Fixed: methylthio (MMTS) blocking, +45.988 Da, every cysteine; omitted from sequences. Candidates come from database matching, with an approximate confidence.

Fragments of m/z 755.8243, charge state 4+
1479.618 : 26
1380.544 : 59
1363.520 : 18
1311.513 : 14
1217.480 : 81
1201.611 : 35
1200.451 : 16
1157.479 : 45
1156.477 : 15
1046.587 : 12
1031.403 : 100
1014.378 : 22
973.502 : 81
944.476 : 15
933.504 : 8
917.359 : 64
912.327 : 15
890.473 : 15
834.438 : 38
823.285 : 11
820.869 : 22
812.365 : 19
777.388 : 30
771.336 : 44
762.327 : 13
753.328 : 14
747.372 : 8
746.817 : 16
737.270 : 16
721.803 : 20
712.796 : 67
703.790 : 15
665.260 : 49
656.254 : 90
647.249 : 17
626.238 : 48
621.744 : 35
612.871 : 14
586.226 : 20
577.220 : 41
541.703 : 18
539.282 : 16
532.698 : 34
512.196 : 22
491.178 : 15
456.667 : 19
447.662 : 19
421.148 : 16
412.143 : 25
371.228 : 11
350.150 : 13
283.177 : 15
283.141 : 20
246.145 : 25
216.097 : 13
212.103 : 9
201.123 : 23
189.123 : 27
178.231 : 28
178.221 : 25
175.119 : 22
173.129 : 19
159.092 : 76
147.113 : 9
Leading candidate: AHHCGMGTASTAASIVVYWNYQNSTCR (confident, 99%)
PTMs: only the fixed ones; Chemical formula: C126H190N38O39S5; Monoisotopic mass: 3019.2656 Da; Error: +0.8 ppm; Bond coverage: 14 of 26; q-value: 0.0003; From protein: Protease 1 (P15636); Position in protein: 260-286; Species: Achromobacter lyticus; Precursor neutral mass: 3019.268 Da; Termini: one end was not made by the enzyme
Ion assignments: y1+ 175.119 | y4+ 512.196 | y5+ 626.238 | y7+ 917.359 | y8+ 1031.403 | y9+ 1217.480 | y10+ 1380.544 | y11+ 1479.618 | b8++ 421.148 | b9+ 912.327 | b9++ 456.667 | b12++ 586.226 | b13++ 621.744 | b14++ 665.260 | b15++ 721.803 | b16++ 771.336 | b17++ 820.869 | y6-NH3+ 737.270 | y8-NH3+ 1014.378 | y9-NH3+ 1200.451 | y10-NH3+ 1363.520 | b8-H2O+ 823.285 | b8-H2O++ 412.143 | b9-H2O++ 447.662 | b10-H2O++ 491.178 | b11-H2O++ 541.703 | b12-H2O++ 577.220 | b14-H2O+ 1311.513 | b14-H2O++ 656.254 | b15-H2O++ 712.796 | b16-H2O++ 762.327 | int(SI-CO) 173.129 | int(SI) 201.123 | int(YW) 350.150 | int(ASIV) 371.228 | W immonium 159.092

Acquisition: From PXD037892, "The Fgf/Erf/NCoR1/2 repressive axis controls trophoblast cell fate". The sample was taken from Mus musculus. The proteins underwent trypsin digestion. Dissociation method: HCD.